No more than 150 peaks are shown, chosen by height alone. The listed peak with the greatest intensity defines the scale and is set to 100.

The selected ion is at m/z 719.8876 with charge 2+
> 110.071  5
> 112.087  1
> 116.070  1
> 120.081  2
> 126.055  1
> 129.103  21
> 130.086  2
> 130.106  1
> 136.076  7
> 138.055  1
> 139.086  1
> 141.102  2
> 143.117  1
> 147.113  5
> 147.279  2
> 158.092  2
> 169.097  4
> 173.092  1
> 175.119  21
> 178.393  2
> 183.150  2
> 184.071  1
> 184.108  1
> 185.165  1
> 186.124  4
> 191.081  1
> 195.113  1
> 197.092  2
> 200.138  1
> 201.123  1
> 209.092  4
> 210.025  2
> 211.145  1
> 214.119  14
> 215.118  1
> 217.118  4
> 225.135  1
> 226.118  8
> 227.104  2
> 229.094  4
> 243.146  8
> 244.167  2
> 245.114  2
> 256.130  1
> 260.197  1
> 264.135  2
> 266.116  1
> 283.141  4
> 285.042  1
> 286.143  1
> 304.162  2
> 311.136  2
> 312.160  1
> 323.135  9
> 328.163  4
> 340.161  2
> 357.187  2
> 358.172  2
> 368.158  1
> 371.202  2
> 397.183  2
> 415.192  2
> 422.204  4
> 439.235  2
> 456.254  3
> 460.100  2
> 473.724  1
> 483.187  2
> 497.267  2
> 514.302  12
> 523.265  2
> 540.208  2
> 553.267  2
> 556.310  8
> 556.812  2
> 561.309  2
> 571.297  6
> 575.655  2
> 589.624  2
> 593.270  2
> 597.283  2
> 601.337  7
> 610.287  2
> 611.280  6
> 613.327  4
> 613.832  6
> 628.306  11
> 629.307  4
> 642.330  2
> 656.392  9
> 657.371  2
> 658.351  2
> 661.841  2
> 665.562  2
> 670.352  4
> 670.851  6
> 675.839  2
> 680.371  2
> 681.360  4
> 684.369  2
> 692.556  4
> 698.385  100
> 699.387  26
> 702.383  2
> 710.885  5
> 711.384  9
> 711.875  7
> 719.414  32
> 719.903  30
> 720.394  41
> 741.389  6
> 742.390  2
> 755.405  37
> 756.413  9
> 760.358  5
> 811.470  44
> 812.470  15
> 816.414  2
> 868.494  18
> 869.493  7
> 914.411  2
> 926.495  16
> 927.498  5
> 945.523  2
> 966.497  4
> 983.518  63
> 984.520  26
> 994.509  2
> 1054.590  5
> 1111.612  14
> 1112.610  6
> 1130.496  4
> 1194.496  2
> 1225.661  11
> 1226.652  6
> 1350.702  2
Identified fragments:
- 175.119: y1
- 304.162: y2
- 514.302: y4
- 601.337: y5
- 698.385: y6
- 811.470: y7
- 983.518: y8
- 1111.612: y9
- 556.310: y9(2+)
- 1225.661: y10
- 613.327: y10(2+)
- 670.352: y11(2+)
- 214.119: b2
- 328.163: b3
- 456.254: b4
- 628.306: b5
- 741.389: b6
- 371.202: b6(2+)
- 158.092: y1-17
- 680.371: y6-18
- 681.360: y6-17
- 966.497: y8-17
- 661.841: y11-17(2+)
- 197.092: b2-17
- 311.136: b3-17
- 439.235: b4-17
- 611.280: b5-17
- 186.124: a2
- 710.885: p-18(2+)
- 183.150: internal LP-28
- 211.145: internal LP
- 229.094: internal NN
- 243.146: internal NK
- 286.143: internal D[Carbamidomethyl]L
- 357.187: internal NNK
- 415.192: internal NKD[Carbamidomethyl]
- 112.087: immonium R-17
- 556.812: y9(2+) iso1
- 613.832: y10(2+) iso1
- 629.307: b5 iso1
- 670.851: y11(2+) iso1
- 699.387: y6 iso1
- 742.390: b6 iso1
- 812.470: y7 iso1
- 984.520: y8 iso1
- 1112.610: y9 iso1
Putative peptide: VNNKD[Carbamidomethyl]LPSPIER - 0.75 or something unlisted - 0.25
Measured neutral mass: 1437.761 Da

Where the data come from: The proteins were cleaved with trypsin. The instrument was Orbitrap Fusion Lumos, and the fragmentation method was HCD.